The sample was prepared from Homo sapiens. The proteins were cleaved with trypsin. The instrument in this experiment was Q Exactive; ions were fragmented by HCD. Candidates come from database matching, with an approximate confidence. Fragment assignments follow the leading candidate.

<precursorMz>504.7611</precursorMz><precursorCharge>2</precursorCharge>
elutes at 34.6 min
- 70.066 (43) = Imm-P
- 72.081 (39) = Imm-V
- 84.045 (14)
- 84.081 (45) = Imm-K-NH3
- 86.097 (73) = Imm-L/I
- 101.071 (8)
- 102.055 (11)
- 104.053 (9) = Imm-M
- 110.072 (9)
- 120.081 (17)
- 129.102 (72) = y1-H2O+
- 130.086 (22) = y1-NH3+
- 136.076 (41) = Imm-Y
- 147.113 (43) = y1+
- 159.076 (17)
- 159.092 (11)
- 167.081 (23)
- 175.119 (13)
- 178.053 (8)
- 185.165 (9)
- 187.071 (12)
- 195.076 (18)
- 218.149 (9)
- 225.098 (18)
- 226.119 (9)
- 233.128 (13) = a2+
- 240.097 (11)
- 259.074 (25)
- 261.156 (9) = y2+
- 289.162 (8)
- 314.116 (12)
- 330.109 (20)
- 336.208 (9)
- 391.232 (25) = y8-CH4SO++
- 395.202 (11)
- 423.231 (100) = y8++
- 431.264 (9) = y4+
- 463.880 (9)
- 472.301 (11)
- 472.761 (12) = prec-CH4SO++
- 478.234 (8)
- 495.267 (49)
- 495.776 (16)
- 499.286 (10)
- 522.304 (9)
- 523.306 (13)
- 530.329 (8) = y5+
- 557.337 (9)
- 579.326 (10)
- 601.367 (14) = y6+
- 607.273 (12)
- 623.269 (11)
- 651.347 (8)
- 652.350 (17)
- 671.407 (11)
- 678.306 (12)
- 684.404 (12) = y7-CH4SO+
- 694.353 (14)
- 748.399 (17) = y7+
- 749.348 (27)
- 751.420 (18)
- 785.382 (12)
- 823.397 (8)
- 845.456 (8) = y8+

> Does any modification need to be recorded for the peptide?
Yes, it carries oxidation on M3.

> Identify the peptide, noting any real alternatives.
YPM(+15.99)AVGLNK
Estimated confidence: firm, 99%

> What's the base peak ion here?
m/z 423.231 = y8++; the last 8 residues (PMAVGLNK), charge 2+.

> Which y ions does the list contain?
y1, y2, y4, y5, y6, y7 and y8.

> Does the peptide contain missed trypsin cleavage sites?
None.

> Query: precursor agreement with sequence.
By calculation the m/z is 504.7628, which means an error of -3.3 ppm.